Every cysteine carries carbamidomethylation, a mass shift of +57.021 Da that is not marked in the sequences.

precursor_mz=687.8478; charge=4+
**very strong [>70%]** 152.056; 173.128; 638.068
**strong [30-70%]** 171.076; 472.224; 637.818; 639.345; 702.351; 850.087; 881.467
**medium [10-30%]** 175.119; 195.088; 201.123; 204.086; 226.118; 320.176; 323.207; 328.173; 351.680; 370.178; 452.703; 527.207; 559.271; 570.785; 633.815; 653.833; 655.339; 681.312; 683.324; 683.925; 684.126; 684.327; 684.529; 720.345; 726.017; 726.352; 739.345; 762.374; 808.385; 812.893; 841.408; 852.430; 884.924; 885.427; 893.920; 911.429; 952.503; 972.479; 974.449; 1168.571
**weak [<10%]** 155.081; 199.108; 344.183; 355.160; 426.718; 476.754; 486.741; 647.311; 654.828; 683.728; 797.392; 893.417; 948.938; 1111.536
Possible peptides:
1. SLPTKPTQGASSASEPQEAPPKPAEDK	good, 85%
Molecular formula: C117H190N32O44
Precursor mass error: +0.3 ppm
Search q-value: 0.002
Peptide ends: one end was not made by the enzyme
Order not fixed by the main ion series: S1-L2, P3-K5, P6-S12, A13-E15, P16-E18, P23-K27
Peak identities:
m/z 173.128: a2+
m/z 201.123: b2+
m/z 323.207: internal-PPK
m/z 344.183: y6++
m/z 355.160: internal-EPQ
m/z 476.754: y9++
m/z 559.271: y5+
m/z 637.818: y25++++
m/z 638.068: y25++++ 13C
m/z 653.833: y12++
m/z 797.392: y15++
m/z 850.087: y25+++
m/z 881.467: y8+
m/z 911.429: y18-NH3++
m/z 952.503: y9+
m/z 1111.536: y22++

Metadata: Digestion was done with trypsin. Fragmentation | HCD.